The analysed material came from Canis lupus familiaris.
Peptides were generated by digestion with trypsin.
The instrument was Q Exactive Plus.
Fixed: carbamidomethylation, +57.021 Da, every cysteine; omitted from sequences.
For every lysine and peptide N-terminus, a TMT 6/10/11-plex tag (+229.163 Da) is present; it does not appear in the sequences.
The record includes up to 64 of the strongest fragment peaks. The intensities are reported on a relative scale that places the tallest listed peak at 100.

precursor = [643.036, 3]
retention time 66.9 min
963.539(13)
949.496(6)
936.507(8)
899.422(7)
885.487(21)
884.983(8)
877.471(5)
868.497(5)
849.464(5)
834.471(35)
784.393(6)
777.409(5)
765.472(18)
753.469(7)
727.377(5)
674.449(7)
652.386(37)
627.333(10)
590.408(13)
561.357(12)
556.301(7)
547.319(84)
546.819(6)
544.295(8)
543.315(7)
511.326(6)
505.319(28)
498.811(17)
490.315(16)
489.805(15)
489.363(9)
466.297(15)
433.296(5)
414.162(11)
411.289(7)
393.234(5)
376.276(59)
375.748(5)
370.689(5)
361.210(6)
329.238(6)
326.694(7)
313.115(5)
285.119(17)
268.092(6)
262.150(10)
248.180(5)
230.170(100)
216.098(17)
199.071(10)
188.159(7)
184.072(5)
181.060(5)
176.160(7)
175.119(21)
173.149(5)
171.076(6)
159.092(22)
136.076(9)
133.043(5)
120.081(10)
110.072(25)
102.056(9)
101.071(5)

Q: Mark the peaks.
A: {"376.276": "y1 +K", "490.315": "y2 +N", "561.357": "y3 +A", "834.471": "y5 +CL", "949.496": "y6 +N[Deamidated]", "393.234": "b1 +Y", "375.748": "b2²⁺ +K", "489.805": "b4²⁺ +VE", "547.319": "b5²⁺ +N[Deamidated]", "627.333": "b6²⁺ +C", "102.056": "E immonium", "133.043": "C(cam) immonium", "136.076": "Y immonium", "230.170": "tag ion"}

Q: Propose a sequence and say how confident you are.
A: YKVEN[Deamidated]CLANK
Est. probability: 0.99

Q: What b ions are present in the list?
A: b1, b2, b4, b5 and b6.

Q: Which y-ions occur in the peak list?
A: y1, y2, y3, y5 and y6.

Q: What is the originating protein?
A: Alpha-2-macroglobulin (A2M, A0A8C0PDB0), residues 558 to 567.